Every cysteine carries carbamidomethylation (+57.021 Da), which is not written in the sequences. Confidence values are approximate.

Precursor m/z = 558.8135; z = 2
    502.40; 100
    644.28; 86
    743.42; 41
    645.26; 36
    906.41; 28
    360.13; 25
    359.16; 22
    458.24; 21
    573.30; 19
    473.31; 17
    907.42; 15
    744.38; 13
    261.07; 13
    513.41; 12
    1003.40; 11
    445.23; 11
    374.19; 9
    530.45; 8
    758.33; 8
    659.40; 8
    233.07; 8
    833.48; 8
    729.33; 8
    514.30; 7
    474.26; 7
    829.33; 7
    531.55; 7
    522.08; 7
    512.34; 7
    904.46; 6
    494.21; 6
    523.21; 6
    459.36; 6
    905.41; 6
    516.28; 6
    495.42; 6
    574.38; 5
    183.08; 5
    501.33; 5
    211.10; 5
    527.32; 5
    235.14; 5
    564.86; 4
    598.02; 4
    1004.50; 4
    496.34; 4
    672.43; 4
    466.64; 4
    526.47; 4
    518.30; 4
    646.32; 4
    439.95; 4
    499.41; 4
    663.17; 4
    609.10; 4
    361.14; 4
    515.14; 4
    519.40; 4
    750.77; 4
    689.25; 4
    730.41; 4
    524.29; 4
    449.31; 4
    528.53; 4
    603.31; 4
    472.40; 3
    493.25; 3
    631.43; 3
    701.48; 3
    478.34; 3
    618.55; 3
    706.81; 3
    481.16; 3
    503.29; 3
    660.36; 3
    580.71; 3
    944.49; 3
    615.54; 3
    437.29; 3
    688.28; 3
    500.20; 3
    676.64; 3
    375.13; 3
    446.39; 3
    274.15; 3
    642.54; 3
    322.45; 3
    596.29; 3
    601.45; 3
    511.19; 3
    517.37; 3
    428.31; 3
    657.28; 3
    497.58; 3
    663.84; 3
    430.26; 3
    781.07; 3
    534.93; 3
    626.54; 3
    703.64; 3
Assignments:
ion	m/z
y3 +PSR	359.16
y4 +V	458.24
y5 +W	644.28
y6 +V	743.42
y7 +Y	906.41
y8 +P	1003.40
y8^2+	502.40
b2 +IP	211.10
b3 +Y	374.19
b4 +V	473.31
b5 +W	659.40
b6 +V	758.33
a2	183.08
a4 or y7-18^2+	445.23
b3 isotope	375.13
y4 isotope	459.36
b4 isotope	474.26
y5 isotope	645.26
b5 isotope	660.36
y6 isotope	744.38
y7 isotope	907.42
y8 isotope	1004.50
Best hit: IPYVWVPSR
Confidence: 0.99
PTMs: none | Formula: C55H81N13O12 | Backbone bonds with an ion: 6 of 8 | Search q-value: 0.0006 | Species: Trypanosoma cruzi | Precursor neutral mass: 1115.612 Da

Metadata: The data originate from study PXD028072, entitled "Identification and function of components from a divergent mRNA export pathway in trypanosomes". Sample origin: Trypanosoma cruzi Dm28c. Affinity-purified proteins were run into 4–12% NuPAGE gel, silver-stained, excised and digested in-gel with trypsin; peptides were analysed by nano LC-MS/MS on C18 with an Orbitrap (data-dependent CID). Conditions of this sample: strain: Dm28c; treatment: pull-down bait TcSub2. For digestion, trypsin was used. Instrument: LTQ Orbitrap XL ETD. Fragments were measured at unit resolution, so match them within 0.5 m/z.